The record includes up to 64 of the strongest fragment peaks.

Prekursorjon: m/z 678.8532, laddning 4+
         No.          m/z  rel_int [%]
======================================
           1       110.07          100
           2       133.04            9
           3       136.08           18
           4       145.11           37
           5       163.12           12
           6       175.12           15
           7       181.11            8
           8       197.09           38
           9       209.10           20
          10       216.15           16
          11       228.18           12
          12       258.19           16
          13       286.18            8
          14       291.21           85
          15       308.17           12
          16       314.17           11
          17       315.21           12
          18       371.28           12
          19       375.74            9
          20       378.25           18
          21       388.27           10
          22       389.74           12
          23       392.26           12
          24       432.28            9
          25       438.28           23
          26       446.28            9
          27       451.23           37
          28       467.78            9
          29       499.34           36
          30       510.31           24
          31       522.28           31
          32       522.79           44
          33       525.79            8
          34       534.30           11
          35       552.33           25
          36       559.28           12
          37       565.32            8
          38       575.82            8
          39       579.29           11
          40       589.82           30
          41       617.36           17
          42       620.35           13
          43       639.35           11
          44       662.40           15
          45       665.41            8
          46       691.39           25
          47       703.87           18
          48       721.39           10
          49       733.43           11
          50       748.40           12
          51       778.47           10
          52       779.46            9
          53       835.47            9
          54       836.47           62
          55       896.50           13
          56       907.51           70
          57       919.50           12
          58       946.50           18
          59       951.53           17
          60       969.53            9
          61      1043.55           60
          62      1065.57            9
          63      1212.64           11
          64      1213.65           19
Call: (+144.10)-YK(+144.10)PVC(+57.02)NQVEC(+57.02)HLYLNQSK(+144.10) [99%]
PTMs: an iTRAQ 4-plex tag on the N-terminus, an iTRAQ 4-plex tag on K2, carbamidomethylation on C5, carbamidomethylation on C10 and an iTRAQ 4-plex tag on K18 | Calculated monoisotopic mass: 2711.3889 Da | Precursor error: -1.9 ppm | Intensity explained: 30% | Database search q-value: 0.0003 | Measured neutral mass: 2711.384 Da | Stretches of unproven order: K2-N6, C10-L12, N15-Q16
Peak labels: 110.07 (immonium H), 291.21 (y1), 145.11 (intact tag), 589.82 (b7^2+), 378.25 (y2), 136.08 (immonium Y), 703.87 (b9^2+), 620.35 (y4), 896.50 (y6), 919.50 (b5-17), 308.17 (b1), 733.43 (y5), 639.35 (b8^2+), 133.04 (immonium C(cam)), 525.79 (b6^2+)

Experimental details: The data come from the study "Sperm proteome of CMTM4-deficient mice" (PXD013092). This one is from Mus musculus. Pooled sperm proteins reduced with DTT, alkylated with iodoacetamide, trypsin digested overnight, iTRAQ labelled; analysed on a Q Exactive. Sample conditions: material: sperm; itraq mix: Cmtm4 knockout and wild type. Proteolytic enzyme: trypsin. The instrument in this experiment was Q Exactive.